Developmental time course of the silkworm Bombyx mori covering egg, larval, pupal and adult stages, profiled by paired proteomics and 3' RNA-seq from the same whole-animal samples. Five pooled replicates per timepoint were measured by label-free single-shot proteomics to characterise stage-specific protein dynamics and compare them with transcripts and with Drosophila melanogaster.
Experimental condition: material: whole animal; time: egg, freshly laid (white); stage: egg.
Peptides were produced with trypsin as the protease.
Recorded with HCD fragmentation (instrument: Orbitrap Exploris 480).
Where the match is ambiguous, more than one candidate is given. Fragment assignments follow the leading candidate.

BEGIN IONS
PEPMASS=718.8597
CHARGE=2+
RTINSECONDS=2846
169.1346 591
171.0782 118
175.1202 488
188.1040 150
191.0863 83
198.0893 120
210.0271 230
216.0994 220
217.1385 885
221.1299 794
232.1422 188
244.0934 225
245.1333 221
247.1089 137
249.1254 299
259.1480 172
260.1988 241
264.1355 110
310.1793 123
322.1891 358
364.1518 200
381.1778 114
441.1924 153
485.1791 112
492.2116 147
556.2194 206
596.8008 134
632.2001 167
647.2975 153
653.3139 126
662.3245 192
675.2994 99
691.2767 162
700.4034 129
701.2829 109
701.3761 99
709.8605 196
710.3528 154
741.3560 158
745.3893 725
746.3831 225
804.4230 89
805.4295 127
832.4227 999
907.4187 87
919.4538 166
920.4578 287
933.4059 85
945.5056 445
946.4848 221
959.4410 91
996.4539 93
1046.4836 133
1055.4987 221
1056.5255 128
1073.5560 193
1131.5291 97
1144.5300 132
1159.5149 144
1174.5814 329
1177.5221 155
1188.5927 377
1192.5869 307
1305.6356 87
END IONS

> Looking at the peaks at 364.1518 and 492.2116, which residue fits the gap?
The residue matching the gap of 128.0598 is glutamine (Q), residue mass 128.0586.

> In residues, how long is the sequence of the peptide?
12 residues in total.

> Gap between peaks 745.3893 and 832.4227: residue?
Gap: 87.0334 | Match: serine (S) | Residue mass: 87.0320

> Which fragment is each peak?
y(1): 175.1202
a(2): 221.1299
b(2): 249.1254
b(3): 364.1518
b(4): 492.2116
b(6)-NH3: 675.2994
p-H2O++: 709.8605
y(6): 745.3893
y(7): 832.4227
y(8): 945.5056
y(9): 1073.5560
y(10): 1188.5927

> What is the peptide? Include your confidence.
TFDQLSPEESKR (confidence 99%)

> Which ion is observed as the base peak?
The peak at m/z 832.4227 is assigned to y(7), which represents the last 7 residues (SPEESKR), charge 1+.